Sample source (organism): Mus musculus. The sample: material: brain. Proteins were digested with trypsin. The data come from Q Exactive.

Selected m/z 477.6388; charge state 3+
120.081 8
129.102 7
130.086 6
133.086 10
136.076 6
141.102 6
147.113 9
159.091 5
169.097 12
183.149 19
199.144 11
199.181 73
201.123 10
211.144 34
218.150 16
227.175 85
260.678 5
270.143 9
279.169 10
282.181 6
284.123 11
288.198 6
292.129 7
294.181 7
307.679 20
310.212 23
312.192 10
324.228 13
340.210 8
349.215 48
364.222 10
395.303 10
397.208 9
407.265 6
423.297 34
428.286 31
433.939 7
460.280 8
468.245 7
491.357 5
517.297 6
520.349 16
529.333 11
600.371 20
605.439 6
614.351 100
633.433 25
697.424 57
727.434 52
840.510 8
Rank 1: IPLVPLTPATPIAK (confidence 0.99)
Modifications: none; Chemical formula: C69H119N15O17; Backbone bonds with an ion: 11 of 13; Source protein: Immunoglobulin G-binding protein G (spg, P06654); Protein positions: 372-385; Organism: Streptococcus sp.; Measured neutral mass: 1429.895 Da; Peptide ends: one end was not made by the enzyme
Fragment assignments: 129.10 [y_1-H2O], 130.09 [y_1-NH3], 147.11 [y_1], 183.15 [a_2], 201.12 [y_2-NH3], 211.14 [b_2], 218.15 [y_2], 270.14 [internal-TPA], 282.18 [internal-PIA], 294.18 [internal-PLT-H2O], 310.21 [internal-PLV], 312.19 [internal-PLT], 324.23 [b_3], 340.21 [y_7-H2O^2], 349.22 [y_7^2], 395.30 [a_4], 407.27 [internal-PLVP], 423.30 [b_4], 428.29 [y_4], 520.35 [b_5], 529.33 [y_5], 600.37 [y_6], 605.44 [a_6], 633.43 [b_6], 697.42 [y_7]